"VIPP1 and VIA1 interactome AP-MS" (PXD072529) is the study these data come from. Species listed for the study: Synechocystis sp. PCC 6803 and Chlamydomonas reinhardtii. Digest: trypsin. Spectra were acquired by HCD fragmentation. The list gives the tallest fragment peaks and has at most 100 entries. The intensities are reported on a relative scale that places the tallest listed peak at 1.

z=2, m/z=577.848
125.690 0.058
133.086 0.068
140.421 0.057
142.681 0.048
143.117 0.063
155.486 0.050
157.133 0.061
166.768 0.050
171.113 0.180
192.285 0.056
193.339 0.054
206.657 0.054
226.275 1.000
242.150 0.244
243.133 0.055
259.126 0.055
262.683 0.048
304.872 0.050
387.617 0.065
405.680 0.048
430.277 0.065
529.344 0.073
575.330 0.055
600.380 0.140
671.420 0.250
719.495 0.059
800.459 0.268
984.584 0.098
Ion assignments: y8 = 800.459, y7 = 671.420, b3 = 242.150, b2 = 171.113, y6 = 600.380, y10 = 984.584, y5 = 529.344, y4 = 430.277, a2 = 143.117, internal LE = 243.133
ID: VAALEAAVAALR - 99%
Chemical formula: C51H91N15O15
Calculated monoisotopic mass: 1153.6819 Da
Bonds covered: 7 of 11
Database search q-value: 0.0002
Organism: Chlamydomonas reinhardtii
Observed mass: 1153.681 Da